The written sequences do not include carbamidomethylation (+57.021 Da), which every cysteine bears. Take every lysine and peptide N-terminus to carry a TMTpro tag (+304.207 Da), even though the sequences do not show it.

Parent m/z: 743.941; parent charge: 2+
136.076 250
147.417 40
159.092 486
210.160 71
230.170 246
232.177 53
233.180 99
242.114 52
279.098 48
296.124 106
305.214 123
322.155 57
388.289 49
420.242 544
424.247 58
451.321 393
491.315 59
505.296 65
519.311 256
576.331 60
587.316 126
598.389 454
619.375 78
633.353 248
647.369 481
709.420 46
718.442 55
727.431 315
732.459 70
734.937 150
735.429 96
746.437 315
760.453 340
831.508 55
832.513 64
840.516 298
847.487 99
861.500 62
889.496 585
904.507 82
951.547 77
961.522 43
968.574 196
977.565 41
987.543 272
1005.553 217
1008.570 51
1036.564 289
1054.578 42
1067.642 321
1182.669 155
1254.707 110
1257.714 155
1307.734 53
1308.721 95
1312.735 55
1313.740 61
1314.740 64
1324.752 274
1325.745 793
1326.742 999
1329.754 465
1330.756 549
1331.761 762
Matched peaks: 451.321 y(1) +K; 598.389 y(2) +F; 727.431 y(3) +E; 840.516 y(4) +L; 968.574 y(5) +Q; 1067.642 y(6) +V; 420.242 b(1) +D; 519.311 b(2) +V; 647.369 b(3) +Q; 760.453 b(4) +L; 889.496 b(5) +E; 1036.564 b(6) +F; 709.420 y(3)-H2O; 951.547 y(5)-NH3; 491.315 a(2); 619.375 a(3); 732.459 a(4); 861.500 a(5); 1008.570 a(6); 734.937 p-H2O^2; 735.429 p-NH3^2; 305.214 tag ion
Leading candidate: DVQLEFK
Confidence: 99%
Modified residues: only the fixed ones
Elemental formula: C56[13C]14H113N11[15N]4O19
Theoretical neutral mass: 1485.8688 Da
Bond coverage: 6 of 6
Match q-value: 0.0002
Protein match: Tectonin beta-propeller repeat-containing protein 1 (Tecpr1, Q80VP0)
Protein positions: 30-36
Taxon: Mus musculus

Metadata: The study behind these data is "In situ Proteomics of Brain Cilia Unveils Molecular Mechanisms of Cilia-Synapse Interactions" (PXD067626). Species of origin: Mus musculus. Experimental condition: extract: streptavidin-enriched biotinylated proteins; fraction: fraction 5. Enzyme used for proteolysis: trypsin. Method used for fragmentation: HCD.